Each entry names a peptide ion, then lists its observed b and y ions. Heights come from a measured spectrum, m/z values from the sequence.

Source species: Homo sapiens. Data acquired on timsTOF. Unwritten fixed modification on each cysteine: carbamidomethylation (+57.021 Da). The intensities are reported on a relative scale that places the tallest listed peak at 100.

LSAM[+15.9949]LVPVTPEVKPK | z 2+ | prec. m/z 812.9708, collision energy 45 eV
419.196 -> 75 = b(4)+
471.329 -> 63 = y(4)+
532.280 -> 62 = b(5)+
631.348 -> 59 = b(6)+
697.424 -> 66 = y(6)+
827.470 -> 46 = b(8)+
897.540 -> 37 = y(8)+
994.593 -> 100 = y(9)+
1093.662 -> 11 = y(10)+

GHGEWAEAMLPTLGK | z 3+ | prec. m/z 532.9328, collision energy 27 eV
317.218 -> 67 = y(3)+
515.319 -> 56 = y(5)+
628.403 -> 74 = y(6)+
638.268 -> 100 = b(6)+
759.443 -> 51 = y(7)+
767.311 -> 23 = b(7)+
838.348 -> 40 = b(8)+
969.388 -> 36 = b(9)+

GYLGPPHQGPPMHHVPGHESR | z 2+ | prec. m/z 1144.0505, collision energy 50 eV
682.327 -> 71 = y(6)+
781.395 -> 63 = y(7)+
850.421 -> 64 = b(8)+
918.454 -> 47 = y(8)+
1055.513 -> 100 = y(9)+

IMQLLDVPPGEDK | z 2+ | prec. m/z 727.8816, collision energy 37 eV
373.190 -> 30 = b(3)+
486.274 -> 36 = b(4)+
545.257 -> 70 = y(5)+
642.309 -> 97 = y(6)+
714.385 -> 47 = b(6)+
741.378 -> 37 = y(7)+
813.454 -> 34 = b(7)+
856.405 -> 38 = y(8)+
910.507 -> 100 = b(8)+
969.489 -> 36 = y(9)+
1064.581 -> 17 = b(10)+
1082.573 -> 30 = y(10)+
1210.631 -> 14 = y(11)+

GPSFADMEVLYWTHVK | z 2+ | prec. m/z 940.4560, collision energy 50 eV
383.240 -> 100 = y(3)+
389.182 -> 59 = b(4)+
484.288 -> 75 = y(4)+
670.367 -> 20 = y(5)+
706.286 -> 23 = b(7)+
833.430 -> 46 = y(6)+
934.398 -> 42 = b(9)+
1045.583 -> 44 = y(8)+
1305.666 -> 25 = y(10)+
1491.730 -> 60 = y(12)+

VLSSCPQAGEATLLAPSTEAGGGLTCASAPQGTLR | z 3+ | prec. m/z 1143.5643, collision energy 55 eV
288.203 -> 46 = y(2)+
389.251 -> 51 = y(3)+
446.272 -> 32 = y(4)+
530.764 -> 42 = y(10)++
547.254 -> 28 = b(5)+
574.331 -> 29 = y(5)+
671.383 -> 100 = y(6)+
742.421 -> 61 = y(7)+
772.366 -> 25 = b(7)+
829.453 -> 32 = y(8)+
843.403 -> 26 = b(8)+
900.490 -> 34 = y(9)+
965.968 -> 41 = y(20)++
1029.467 -> 34 = b(10)+
1060.520 -> 5 = y(10)+
1100.504 -> 16 = b(11)+
1161.568 -> 27 = y(11)+
1201.552 -> 26 = b(12)+
1314.636 -> 31 = b(13)+
1427.720 -> 12 = b(14)+
1498.757 -> 15 = b(15)+

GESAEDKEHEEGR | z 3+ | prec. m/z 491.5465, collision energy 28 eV
361.183 -> 62 = y(3)+
442.715 -> 36 = y(7)++
490.226 -> 98 = y(4)+
500.228 -> 58 = y(8)++
564.749 -> 71 = y(9)++
600.268 -> 77 = y(10)++
627.284 -> 78 = y(5)+
643.784 -> 100 = y(11)++
708.305 -> 48 = y(12)++
756.327 -> 53 = y(6)+
884.422 -> 43 = y(7)+
999.449 -> 54 = y(8)+

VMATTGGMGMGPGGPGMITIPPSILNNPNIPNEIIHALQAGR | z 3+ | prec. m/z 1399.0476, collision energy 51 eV
431.236 -> 21 = y(4)+
544.320 -> 62 = y(5)+
615.357 -> 18 = y(6)+
618.292 -> 59 = b(7)+
659.865 -> 100 = y(12)++
749.332 -> 42 = b(8)+
752.416 -> 61 = y(7)+
806.354 -> 89 = b(9)+
821.955 -> 67 = y(15)++
878.976 -> 52 = y(16)++
937.394 -> 43 = b(10)+
992.540 -> 28 = y(18)++
994.415 -> 39 = b(11)+
1049.082 -> 52 = y(19)++
1092.598 -> 56 = y(20)++
1141.124 -> 68 = y(21)++
1189.651 -> 68 = y(22)++
1318.723 -> 28 = y(12)+
1447.289 -> 44 = y(27)++
1629.874 -> 37 = y(32)++

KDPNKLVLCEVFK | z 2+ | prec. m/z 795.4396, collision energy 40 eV
294.181 -> 78 = y(2)+
393.250 -> 64 = y(3)+
455.225 -> 23 = b(4)+
522.292 -> 99 = y(4)+
583.320 -> 100 = b(5)+
682.323 -> 41 = y(5)+
696.404 -> 54 = b(6)+
795.407 -> 11 = y(6)+
795.472 -> 71 = b(7)+
894.475 -> 46 = y(7)+
1007.559 -> 53 = y(8)+
1135.654 -> 78 = y(9)+
1197.630 -> 9 = b(10)+
1346.750 -> 32 = y(11)+
1461.777 -> 24 = y(12)+

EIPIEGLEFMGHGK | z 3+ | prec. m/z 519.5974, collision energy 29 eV
341.193 -> 70 = y(3)+
398.215 -> 29 = y(4)+
529.255 -> 55 = y(5)+
639.335 -> 83 = b(6)+
657.829 -> 100 = y(12)++
676.324 -> 53 = y(6)+
975.472 -> 53 = y(9)+
1104.514 -> 60 = y(10)+

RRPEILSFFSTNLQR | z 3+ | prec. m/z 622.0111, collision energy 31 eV
270.156 -> 98 = b(4)++
426.756 -> 62 = b(7)++
500.290 -> 100 = b(8)++
530.305 -> 24 = y(4)+
573.825 -> 76 = b(9)++
617.341 -> 66 = b(10)++
631.352 -> 78 = y(5)+
718.384 -> 36 = y(6)+
724.886 -> 59 = b(12)++
765.473 -> 36 = b(6)+
845.457 -> 44 = b(14)++
852.505 -> 31 = b(7)+
865.453 -> 63 = y(7)+
1099.553 -> 32 = y(9)+
1212.637 -> 31 = y(10)+